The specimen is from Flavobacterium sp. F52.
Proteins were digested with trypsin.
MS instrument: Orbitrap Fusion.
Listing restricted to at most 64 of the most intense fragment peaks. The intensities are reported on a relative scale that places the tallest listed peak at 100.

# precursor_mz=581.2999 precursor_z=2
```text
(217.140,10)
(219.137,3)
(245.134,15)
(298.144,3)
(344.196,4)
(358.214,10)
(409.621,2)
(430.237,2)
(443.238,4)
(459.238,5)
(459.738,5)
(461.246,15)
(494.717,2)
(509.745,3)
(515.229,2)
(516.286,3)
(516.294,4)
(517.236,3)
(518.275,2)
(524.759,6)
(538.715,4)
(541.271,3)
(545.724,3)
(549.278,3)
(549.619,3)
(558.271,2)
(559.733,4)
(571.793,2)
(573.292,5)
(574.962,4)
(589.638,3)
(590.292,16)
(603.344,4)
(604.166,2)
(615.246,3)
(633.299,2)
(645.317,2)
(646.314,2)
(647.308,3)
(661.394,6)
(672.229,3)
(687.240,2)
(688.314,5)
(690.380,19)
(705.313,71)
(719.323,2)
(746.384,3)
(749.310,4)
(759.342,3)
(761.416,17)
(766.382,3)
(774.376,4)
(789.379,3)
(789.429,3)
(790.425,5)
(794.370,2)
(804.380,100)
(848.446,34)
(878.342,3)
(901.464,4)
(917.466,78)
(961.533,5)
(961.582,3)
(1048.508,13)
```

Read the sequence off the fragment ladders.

At charge 2+, a precursor m/z of 581.2999 gives a neutral mass of 1160.585 Da.

y-ion ladder, read starting at the C-terminus, from H2O plus a proton (19.018):
y ion 461.246: +442.228 = residues not identified by this step
y ion 590.292: +129.046 = E
y ion 705.313: +115.021 = D
y ion 804.380: +99.067 = V
y ion 917.466: +113.086 = L/I
y ion 1048.508: +131.042 = M
Interval from the last y ion to the full peptide (MH+): 113.08 = L/I

b-ion ladder, read starting at the N-terminus, from a single proton (1.007):
b2 245.134: +244.127 = tentatively F + P, or L/I + M, order unknown
b3 358.214: +113.080 = L/I

Combined: LMLVDE[442.228 Da]. These steps give only the mass of each gap. Mass does not tell L from I, so L stands for either.

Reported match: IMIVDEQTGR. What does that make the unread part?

Gap 442.228 -> QTGR (442.229)
Its calculated mass is 1160.586 Da, and the precursor gives 1160.585.

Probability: 0.99
What each peak is:
804.380 → y7
917.466 → y8
705.313 → y6
590.292 → y5
461.246 → y4
245.134 → b2
1048.508 → y9
217.140 → a2
358.214 → b3
524.759 → y9^2+
459.738 → y8^2+ isotope
459.238 → y8^2+
443.238 → y4-H2O